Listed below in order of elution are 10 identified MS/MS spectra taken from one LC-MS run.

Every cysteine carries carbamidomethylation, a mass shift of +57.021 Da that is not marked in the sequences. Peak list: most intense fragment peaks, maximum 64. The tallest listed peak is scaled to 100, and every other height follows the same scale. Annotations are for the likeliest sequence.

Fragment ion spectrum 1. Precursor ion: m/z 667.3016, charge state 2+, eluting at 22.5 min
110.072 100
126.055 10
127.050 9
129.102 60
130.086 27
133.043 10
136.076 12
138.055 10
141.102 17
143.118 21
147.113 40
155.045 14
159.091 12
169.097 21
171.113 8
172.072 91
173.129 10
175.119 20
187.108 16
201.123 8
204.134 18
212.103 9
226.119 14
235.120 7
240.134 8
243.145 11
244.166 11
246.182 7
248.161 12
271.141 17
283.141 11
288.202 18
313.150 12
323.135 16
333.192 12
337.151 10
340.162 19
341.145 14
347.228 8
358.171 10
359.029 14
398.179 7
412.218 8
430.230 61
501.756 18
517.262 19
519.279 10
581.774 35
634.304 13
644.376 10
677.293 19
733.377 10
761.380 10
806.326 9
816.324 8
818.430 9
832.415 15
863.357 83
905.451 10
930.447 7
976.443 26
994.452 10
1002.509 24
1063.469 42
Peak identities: y1 +K at 147.113; y2 +G at 204.134; y4 +PE at 430.230; y5 +S at 517.262; y6 +C at 677.293; y8 +GE at 863.357; y9 +I at 976.443; y10 +S at 1063.469; y11(2+) +V at 581.774; b2 +GN at 172.072; b3 +V at 271.141; b4 +S at 358.171; y1-18 at 129.102; y1-17 at 130.086; y2-17 at 187.108; y4-18 at 412.218; b2-17 at 155.045; b4-18 at 340.162; b4-17 at 341.145; a3 at 243.145; internal-IG-28 at 143.118; internal-IG at 171.113; internal-SI-28 at 173.129; internal-SI at 201.123; imm C(cam) at 133.043
Assignment: GNVSIGECSPEGK
Chance of being right: 90%
Modifications: only the fixed ones; Error: -7.0 ppm

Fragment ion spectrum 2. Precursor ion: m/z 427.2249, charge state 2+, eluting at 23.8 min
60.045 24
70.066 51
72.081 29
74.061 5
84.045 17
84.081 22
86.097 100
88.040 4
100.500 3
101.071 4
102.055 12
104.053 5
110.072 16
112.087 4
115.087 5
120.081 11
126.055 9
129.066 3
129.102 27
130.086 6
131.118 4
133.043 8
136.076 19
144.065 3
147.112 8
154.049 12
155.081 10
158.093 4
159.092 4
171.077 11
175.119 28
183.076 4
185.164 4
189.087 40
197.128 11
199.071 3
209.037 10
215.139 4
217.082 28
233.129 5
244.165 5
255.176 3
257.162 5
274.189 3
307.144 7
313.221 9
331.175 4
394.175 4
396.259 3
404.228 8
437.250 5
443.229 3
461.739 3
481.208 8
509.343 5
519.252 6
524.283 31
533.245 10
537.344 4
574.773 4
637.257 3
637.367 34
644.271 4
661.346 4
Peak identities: y1 +R at 175.119; y2 +V at 274.189; y3 +Y at 437.250; y4 +S at 524.283; y5 +L at 637.367; b2 +SE at 217.082; y1-17 at 158.093; y2-17 at 257.162; b2-18 at 199.071; a1 at 60.045; a2 at 189.087; imm V at 72.081; imm E-18 at 84.045; imm L/I at 86.097; imm E at 102.055; imm R-17 at 112.087; imm Y at 136.076
Assignment: SELSYVR
Chance of being right: 99%
Modifications: none; Error: +1.3 ppm

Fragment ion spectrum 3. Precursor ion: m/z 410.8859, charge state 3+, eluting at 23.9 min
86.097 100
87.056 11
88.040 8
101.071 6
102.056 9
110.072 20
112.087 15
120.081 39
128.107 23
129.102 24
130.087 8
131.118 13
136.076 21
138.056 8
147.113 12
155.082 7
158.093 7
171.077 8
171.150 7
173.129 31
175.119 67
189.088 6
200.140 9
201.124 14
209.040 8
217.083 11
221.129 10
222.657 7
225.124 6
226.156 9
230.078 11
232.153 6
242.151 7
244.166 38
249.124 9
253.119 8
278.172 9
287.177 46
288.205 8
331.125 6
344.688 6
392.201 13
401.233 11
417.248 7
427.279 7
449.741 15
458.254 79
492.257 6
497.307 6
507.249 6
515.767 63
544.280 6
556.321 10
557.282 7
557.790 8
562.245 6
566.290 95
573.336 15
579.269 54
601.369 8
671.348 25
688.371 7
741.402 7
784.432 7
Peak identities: y1 +R at 175.119; y3(2+) +LR at 222.657; y4(2+) +E at 287.177; y5 +D at 688.371; y5(2+) at 344.688; y6(2+) +L at 401.233; y7(2+) +N at 458.254; y8(2+) +D at 515.767; y9(2+) +T at 566.290; b2 +VT at 201.124; y1-17 at 158.093; y3-17 at 427.279; y4-17 at 556.321; y4-18(2+) at 278.172; y5-17 at 671.348; y6-17 at 784.432; y7-17(2+) at 449.741; y8-17(2+) at 507.249; y9-18(2+) at 557.282; a2 at 173.129; internal-TD-28 at 189.088; internal-TD at 217.083; internal-DN at 230.078; internal-TDN at 331.125; imm L/I at 86.097; imm N at 87.056; imm D at 88.040; imm E at 102.056; imm R-17 at 112.087
Assignment: VTDNLDELRR
Chance of being right: 99%
Modifications: none; Error: -0.4 ppm

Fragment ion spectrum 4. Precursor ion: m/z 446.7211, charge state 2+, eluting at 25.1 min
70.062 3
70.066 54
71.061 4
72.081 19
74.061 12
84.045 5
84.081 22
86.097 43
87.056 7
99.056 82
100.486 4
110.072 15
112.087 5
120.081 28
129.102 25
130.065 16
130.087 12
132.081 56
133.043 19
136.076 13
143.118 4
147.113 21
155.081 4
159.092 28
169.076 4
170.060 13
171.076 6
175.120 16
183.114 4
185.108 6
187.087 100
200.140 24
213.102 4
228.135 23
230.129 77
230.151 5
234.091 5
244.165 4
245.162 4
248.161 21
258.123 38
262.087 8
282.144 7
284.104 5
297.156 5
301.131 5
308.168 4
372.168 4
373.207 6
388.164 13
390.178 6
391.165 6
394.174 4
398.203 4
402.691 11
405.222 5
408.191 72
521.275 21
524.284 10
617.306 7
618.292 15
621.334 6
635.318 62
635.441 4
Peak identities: y1 +K at 147.113; y2 +T at 248.161; y3 +C at 408.191; y4 +I at 521.275; y5 +N at 635.318; b2 +AW at 258.123; b3 +N at 372.168; y1-18 at 129.102; y1-17 at 130.087; y2-18 at 230.151; y3-18 at 390.178; y3-17 at 391.165; y5-18 at 617.306; y5-17 at 618.292; y6-17(2+) at 402.691; a2 at 230.129; internal-NIC at 388.164; imm T at 74.061; imm K-17 at 84.081; imm L/I at 86.097; imm N at 87.056; imm C(cam) at 133.043; imm W at 159.092
Assignment: AWNICTK
Chance of being right: 99%
Modifications: only the fixed ones; Error: +0.4 ppm

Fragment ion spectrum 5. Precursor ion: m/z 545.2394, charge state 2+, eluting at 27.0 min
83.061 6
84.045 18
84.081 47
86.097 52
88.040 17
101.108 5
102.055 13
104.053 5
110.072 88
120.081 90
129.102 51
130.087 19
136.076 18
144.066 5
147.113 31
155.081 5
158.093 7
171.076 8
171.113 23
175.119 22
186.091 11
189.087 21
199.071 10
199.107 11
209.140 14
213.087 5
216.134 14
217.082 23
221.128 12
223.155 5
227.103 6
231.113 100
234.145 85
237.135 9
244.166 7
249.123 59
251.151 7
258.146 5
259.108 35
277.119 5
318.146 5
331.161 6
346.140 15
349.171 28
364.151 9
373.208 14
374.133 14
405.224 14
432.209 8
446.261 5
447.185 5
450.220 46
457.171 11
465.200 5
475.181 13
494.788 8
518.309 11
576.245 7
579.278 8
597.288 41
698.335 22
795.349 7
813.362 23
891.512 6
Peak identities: y1 +K at 147.113; y2 +S at 234.145; y3 +D at 349.171; y4 +T at 450.220; y5 +F at 597.288; y6 +T at 698.335; y7 +D at 813.362; b2 +EF at 277.119; y1-18 at 129.102; y1-17 at 130.087; y2-18 at 216.134; y3-18 at 331.161; y4-18 at 432.209; y5-18 at 579.278; y7-18 at 795.349; b2-18 at 259.108; b3-18 at 374.133; b4-18 at 475.181; a1 at 102.055; a2 at 249.123; a3 at 364.151; internal-DT-28 at 189.087; internal-DT-18 at 199.071; internal-DT at 217.082; internal-DTFT at 465.200; imm E-18 at 84.045; imm K-17 at 84.081; imm D at 88.040; imm K at 101.108; imm F at 120.081
Assignment: EFDTFTDSK
Chance of being right: 99%
Modifications: none; Error: -1.8 ppm

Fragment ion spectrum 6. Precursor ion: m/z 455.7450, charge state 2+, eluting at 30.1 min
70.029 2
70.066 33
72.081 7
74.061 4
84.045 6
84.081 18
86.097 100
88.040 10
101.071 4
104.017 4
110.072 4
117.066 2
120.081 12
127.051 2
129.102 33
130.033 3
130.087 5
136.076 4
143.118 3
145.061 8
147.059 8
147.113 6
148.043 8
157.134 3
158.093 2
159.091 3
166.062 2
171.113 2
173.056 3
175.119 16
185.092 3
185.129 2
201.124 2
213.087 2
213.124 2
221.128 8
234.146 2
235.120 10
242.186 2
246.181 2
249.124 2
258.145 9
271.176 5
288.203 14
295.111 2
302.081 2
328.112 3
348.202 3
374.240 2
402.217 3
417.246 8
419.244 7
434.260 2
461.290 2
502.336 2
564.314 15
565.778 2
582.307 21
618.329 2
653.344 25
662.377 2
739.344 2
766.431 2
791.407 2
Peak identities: y1 +R at 175.119; y2 +L at 288.203; y3 +M at 419.244; y4 +Y at 582.307; y5 +A at 653.344; y6 +L at 766.431; b2 +SG at 145.061; b3 +L at 258.145; y1-17 at 158.093; y2-17 at 271.176; y3-17 at 402.217; b2-18 at 127.051; a2 at 117.066; internal-GL-28 at 143.118; internal-LA-28 at 157.134; internal-GL at 171.113; internal-LA at 185.129; internal-YM at 295.111; imm L/I at 86.097; imm Y at 136.076
Assignment: SGLAYMLR
Chance of being right: 99%
Modifications: none; Error: +1.3 ppm

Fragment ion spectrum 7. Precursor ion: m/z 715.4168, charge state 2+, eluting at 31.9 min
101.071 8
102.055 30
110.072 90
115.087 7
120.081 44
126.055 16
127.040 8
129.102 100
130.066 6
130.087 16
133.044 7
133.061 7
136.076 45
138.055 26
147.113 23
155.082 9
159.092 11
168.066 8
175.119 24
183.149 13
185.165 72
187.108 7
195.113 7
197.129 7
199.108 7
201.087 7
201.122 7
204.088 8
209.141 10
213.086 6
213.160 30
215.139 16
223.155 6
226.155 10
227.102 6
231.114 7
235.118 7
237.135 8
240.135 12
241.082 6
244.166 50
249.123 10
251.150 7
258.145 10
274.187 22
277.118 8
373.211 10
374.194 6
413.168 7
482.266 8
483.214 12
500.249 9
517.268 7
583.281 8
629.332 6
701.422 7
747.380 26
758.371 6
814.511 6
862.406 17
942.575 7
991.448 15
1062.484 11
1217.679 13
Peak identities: y1 +K at 147.113; y2 +P at 244.166; y7 at 701.422; y8 +L at 814.511; y10 +GA at 942.575; y13 +SST at 1217.679; b2 +VI at 213.160; y1-18 at 129.102; y1-17 at 130.087; y2-18 at 226.155; a2 at 185.165; internal-SAV-18 at 240.135; internal-SAV at 258.145
Assignment: VISSTGALSLSAVPK
Chance of being right: 90%
Modifications: none; Error: +0.2 ppm

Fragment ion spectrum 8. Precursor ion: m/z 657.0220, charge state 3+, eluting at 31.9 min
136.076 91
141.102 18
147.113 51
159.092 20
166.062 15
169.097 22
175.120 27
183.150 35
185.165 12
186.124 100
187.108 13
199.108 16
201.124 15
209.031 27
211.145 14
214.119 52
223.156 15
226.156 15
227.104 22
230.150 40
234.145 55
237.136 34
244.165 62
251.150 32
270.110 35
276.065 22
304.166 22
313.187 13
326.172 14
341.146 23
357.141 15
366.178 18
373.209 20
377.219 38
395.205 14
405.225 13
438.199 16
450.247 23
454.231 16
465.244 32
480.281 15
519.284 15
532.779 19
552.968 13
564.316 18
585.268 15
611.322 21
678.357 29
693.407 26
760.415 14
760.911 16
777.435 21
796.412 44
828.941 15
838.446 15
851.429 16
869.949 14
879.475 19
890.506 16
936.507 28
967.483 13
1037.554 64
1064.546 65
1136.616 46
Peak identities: y1 +K at 147.113; y2 +S at 234.145; y4 +FV at 480.281; y5 +M at 611.322; y7 +NI at 838.446; y8 +E at 967.483; y9 +P at 1064.546; y9(2+) at 532.779; y13(2+) at 760.415; y14(2+) +H at 828.941; y14(3+) at 552.968; b2 +NV at 214.119; b3 +V at 313.187; b4 +H at 450.247; b6 +LD at 678.357; b7 +V at 777.435; a2 at 186.124; internal-PEN at 341.146; internal-HLD at 366.178; internal-PENI at 454.231; internal-VHLD at 465.244; internal-PENIM at 585.268; y13(2+) iso1 at 760.911
Assignment: NVVHLDVKPENIMFVSK
Chance of being right: 99%
Modifications: none; Error: -3.1 ppm

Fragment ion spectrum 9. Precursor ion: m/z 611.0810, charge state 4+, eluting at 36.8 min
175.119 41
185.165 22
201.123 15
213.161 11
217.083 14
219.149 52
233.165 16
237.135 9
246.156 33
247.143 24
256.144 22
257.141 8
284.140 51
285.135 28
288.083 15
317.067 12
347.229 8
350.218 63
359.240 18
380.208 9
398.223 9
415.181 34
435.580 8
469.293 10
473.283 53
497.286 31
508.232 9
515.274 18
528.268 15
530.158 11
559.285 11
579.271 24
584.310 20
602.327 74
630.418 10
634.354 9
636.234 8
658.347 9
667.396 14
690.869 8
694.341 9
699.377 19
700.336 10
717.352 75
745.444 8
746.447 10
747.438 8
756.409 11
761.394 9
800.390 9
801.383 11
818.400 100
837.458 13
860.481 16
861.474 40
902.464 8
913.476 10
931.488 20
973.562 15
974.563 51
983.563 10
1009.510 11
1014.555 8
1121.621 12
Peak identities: y1 +R at 175.119; y2 +A at 246.156; y3 +L at 359.240; y4 +N at 473.283; y5 +E at 602.327; y6 +D at 717.352; y7 +T at 818.400; y8 +L at 931.488; b2 +IV at 213.161; b3 +H at 350.218; b4 +F at 497.286; b6 +LG at 667.396; b9 +STK at 983.563; b12(2+) +PWM at 699.377; b20(3+) at 756.409; y5-18 at 584.310; y7-18 at 800.390; y7-17 at 801.383; y8-18 at 913.476; b8-18 at 837.458; b12-17(2+) at 690.869; a2 at 185.165; a4 at 469.293; internal-TD at 217.083; internal-VH at 237.135; internal-PW-28 at 256.144; internal-HF-28 at 257.141; internal-PW at 284.140; internal-HF at 285.135; internal-PWM at 415.181; internal-PWML at 528.268
Assignment: IVHFLGSTKPWMLLTDENLAR
Chance of being right: 99%
Modifications: none; Error: +0.5 ppm
Further peaks fit a co-eluting peptide: VFIDDGLISLK [z=2] - b2 at 247.143; y3 at 347.229; y6 at 630.418; y7 at 745.444; y9 at 973.562

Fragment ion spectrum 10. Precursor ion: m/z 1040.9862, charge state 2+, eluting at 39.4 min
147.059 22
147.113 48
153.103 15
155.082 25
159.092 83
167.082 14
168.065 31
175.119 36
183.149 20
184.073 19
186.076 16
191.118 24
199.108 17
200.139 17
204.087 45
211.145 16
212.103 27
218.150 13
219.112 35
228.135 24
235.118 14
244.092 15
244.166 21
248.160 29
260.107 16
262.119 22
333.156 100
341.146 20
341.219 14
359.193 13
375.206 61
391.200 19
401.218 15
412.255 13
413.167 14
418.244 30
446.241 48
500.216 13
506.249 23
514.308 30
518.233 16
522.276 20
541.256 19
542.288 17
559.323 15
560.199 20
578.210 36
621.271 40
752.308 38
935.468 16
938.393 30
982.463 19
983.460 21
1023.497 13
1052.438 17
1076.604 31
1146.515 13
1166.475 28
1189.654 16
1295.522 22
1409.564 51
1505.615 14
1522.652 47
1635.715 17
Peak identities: y1 +K at 147.113; y2 +T at 248.160; y4 +EE at 506.249; y5 +D at 621.271; y6 +M at 752.308; y7 +W at 938.393; y8 +N at 1052.438; y9 +N at 1166.475; y10 +E at 1295.522; y11 +N at 1409.564; y12 +L at 1522.652; y13 +L at 1635.715; b2 +AF at 219.112; b3 +N at 333.156; b4 +L at 446.241; b5 +L at 559.323; y3-18 at 359.193; y12-17 at 1505.615; a2 at 191.118; a4 at 418.244; internal-NL-28 at 200.139; internal-NL at 228.135; internal-NE at 244.092; internal-FN at 262.119; internal-NLL at 341.219; internal-FNL at 375.206; imm W at 159.092
Assignment: AFNLLLNENNWMDEETK
Chance of being right: 99%
Modifications: none; Error: +0.3 ppm

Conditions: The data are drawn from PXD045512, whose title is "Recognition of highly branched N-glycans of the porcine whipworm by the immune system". The specimen is from Trichuris suis. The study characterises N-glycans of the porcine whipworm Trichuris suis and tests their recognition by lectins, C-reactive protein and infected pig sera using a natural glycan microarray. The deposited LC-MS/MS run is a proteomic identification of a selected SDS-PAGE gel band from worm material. SDS-PAGE band excised, reduced, alkylated, in-gel trypsin digestion; nano-LC on Acclaim PepMap C18 (25 cm) with acetonitrile/formic acid gradient; Q Exactive HF Orbitrap, positive mode, top-10 HCD data-dependent acquisition. Proteolysis was carried out with trypsin.